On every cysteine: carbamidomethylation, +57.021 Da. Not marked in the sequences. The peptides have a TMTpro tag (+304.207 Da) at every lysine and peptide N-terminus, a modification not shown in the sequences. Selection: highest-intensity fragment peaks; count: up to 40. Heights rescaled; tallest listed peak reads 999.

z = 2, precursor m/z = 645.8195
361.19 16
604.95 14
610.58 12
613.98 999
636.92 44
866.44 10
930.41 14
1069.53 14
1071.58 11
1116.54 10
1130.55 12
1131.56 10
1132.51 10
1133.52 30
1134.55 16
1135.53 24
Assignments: 361.19 -> y(3); 636.92 -> prec-H2O 2+; 930.41 -> b(5); 1116.54 -> b(7)
Shortlist:
- TFTM[Oxidation]EGER (prob. 90%)
PTMs: oxidation on M4 | Molecular formula: C48[13C]7H88N12[15N]2O19S | Error: -0.2 ppm | Bond coverage: 2 of 7 | Order not shown by the fragments: T1-E5, G6-E7

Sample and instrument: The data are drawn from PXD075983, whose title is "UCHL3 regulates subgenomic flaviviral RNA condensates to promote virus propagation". The specimen is from Homo sapiens. Proteins were proteolysed with trypsin. Instrument: Q Exactive HF (fragmentation by CID). Expect fragment mass errors of up to 0.5 m/z.